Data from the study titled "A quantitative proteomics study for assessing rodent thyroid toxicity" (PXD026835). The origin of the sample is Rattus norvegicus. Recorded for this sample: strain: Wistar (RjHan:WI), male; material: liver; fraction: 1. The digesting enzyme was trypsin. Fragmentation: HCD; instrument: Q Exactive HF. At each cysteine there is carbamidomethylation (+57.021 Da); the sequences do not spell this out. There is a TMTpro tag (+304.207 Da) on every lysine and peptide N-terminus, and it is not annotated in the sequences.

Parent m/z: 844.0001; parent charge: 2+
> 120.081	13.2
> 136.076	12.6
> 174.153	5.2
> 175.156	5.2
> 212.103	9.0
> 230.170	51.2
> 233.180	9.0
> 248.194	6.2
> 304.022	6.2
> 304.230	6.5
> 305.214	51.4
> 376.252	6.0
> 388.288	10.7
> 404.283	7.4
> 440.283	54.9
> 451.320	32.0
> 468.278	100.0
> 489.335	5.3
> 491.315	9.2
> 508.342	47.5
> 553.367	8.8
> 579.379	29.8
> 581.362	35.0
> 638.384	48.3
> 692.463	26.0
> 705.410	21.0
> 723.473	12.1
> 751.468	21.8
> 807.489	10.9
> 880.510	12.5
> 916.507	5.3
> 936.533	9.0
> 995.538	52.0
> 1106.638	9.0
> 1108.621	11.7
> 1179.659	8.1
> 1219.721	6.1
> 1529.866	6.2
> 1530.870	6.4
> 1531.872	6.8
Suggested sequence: YLGIEDLAGK [firm]
Molecular formula: C65[13C]14H129N13[15N]4O22
Calculated monoisotopic mass: 1685.9849 Da
Intensity explained: 77%
Cleavages seen: 9 of 9
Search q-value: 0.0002
Organism: Rattus norvegicus
Order not fixed by the main ion series: none
Fragment assignments:
> 120.081	13.2 "n/a"
> 136.076	12.6 "Imm-Y"
> 174.153	5.2 "n/a"
> 175.156	5.2 "n/a"
> 212.103	9.0 "n/a"
> 230.170	51.2 "n/a"
> 233.180	9.0 "n/a"
> 248.194	6.2 "n/a"
> 304.022	6.2 "n/a"
> 304.230	6.5 "n/a"
> 305.214	51.4 "intact tag"
> 376.252	6.0 "n/a"
> 388.288	10.7 "n/a"
> 404.283	7.4 "n/a"
> 440.283	54.9 "a(1)"
> 451.320	32.0 "y(1)"
> 468.278	100.0 "b(1)"
> 489.335	5.3 "n/a"
> 491.315	9.2 "y(2)-NH3"
> 508.342	47.5 "y(2)"
> 553.367	8.8 "a(2)"
> 579.379	29.8 "y(3)"
> 581.362	35.0 "b(2)"
> 638.384	48.3 "b(3)"
> 692.463	26.0 "y(4)"
> 705.410	21.0 "n/a"
> 723.473	12.1 "a(4)"
> 751.468	21.8 "b(4)"
> 807.489	10.9 "y(5)"
> 880.510	12.5 "b(5)"
> 916.507	5.3 "n/a"
> 936.533	9.0 "y(6)"
> 995.538	52.0 "b(6)"
> 1106.638	9.0 "y(8)"
> 1108.621	11.7 "b(7)"
> 1179.659	8.1 "b(8)"
> 1219.721	6.1 "y(9)"
> 1529.866	6.2 "n/a"
> 1530.870	6.4 "n/a"
> 1531.872	6.8 "n/a"